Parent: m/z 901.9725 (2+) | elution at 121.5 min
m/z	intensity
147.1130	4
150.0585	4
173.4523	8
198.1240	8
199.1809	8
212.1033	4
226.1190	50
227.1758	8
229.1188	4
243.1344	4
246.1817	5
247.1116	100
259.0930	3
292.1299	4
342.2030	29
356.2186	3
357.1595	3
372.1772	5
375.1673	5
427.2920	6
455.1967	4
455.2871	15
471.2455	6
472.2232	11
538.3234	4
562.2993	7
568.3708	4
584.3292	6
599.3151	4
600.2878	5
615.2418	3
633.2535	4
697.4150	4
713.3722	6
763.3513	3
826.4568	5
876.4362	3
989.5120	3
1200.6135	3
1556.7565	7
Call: LLDLIEEYQTIPQPM 99%
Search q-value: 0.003 | From protein: Hydrolase, alpha/beta domain protein (HMPREF0397_0973, D5RCN8) | Species: Fusobacterium nucleatum | Order not shown by the fragments: Q9-I11
Assignments:
147.1130	4	?
150.0585	4	y(1)
173.4523	8	?
198.1240	8	PQ-28 internal
199.1809	8	a(2)
212.1033	4	?
226.1190	50	PQ internal
227.1758	8	b(2)
229.1188	4	LD internal
243.1344	4	IE internal
246.1817	5	?
247.1116	100	y(2)
259.0930	3	EE internal
292.1299	4	YQ internal
342.2030	29	b(3)
356.2186	3	LIE internal
357.1595	3	y(3)-18
372.1772	5	IEE internal
375.1673	5	y(3)
427.2920	6	a(4)
455.1967	4	y(4)-17
455.2871	15	b(4)
471.2455	6	DLIE internal
472.2232	11	y(4)
538.3234	4	?
562.2993	7	?
568.3708	4	b(5)
584.3292	6	?
599.3151	4	?
600.2878	5	?
615.2418	3	?
633.2535	4	?
697.4150	4	b(6)
713.3722	6	?
763.3513	3	?
826.4568	5	b(7)
876.4362	3	?
989.5120	3	b(8)
1200.6135	3	b(10)-18
1556.7565	7	?

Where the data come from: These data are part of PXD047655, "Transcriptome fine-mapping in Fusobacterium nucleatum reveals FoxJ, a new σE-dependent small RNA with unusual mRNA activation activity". Species sampled: Fusobacterium nucleatum subsp. nucleatum ATCC 23726. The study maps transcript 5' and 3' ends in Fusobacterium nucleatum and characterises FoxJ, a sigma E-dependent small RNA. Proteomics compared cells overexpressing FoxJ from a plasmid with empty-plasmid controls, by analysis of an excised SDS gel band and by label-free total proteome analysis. Sample conditions: strain: ATCC 23726; material: cells; genome: NZ_CP028109.1. Enzyme: trypsin. These are HCD spectra acquired on Orbitrap Fusion.